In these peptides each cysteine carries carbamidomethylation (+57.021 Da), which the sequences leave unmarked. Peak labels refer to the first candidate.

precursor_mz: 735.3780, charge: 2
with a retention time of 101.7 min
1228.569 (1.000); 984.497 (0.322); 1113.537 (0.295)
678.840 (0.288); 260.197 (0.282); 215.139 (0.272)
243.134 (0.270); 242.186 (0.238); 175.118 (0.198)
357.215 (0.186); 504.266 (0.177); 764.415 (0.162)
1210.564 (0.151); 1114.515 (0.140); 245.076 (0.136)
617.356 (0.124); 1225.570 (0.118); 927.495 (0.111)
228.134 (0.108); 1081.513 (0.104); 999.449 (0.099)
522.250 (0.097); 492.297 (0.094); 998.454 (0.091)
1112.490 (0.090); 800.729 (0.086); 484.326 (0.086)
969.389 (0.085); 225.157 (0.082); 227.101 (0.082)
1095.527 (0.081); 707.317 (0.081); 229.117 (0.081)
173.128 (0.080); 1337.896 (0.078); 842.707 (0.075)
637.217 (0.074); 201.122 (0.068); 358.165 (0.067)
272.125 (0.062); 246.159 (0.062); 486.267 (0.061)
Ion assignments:
260.20	y2
504.27	y4
617.36	y5
764.42	y6
927.50	y7
984.50	y8
1113.54	y9
1228.57	y10
678.84	y11++
242.19	b2
357.22	b3
1081.51	b9
1210.56	b10
1095.53	y9-H2O
225.16	b2-NH3
201.12	internal ID-CO
215.14	internal EI-CO
229.12	internal ID
243.13	internal EI
245.08	internal DE
Top candidate: LKDEGYFIDEIK (high)
Monoisotopic mass: 1468.7450 Da
Precursor mass error: -2.4 ppm
Share of listed intensity explained: 69%
Protein match: Beta lactamase (cphA2, O67103)
Protein's organism: Aquifex aeolicus
Measured neutral mass: 1468.741 Da

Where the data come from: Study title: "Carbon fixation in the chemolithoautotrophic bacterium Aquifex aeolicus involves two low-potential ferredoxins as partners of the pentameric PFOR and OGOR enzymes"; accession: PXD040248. The sample was taken from Aquifex aeolicus. The sample: strain: VF5; material: cells; medium: SME mineral medium with thiosulfate under H2/CO2; time: late exponential phase; extract: total protein extract (5% SDS), S-Trap digestion. The protease here was trypsin. Spectra were acquired by HCD fragmentation; the instrument was Q Exactive.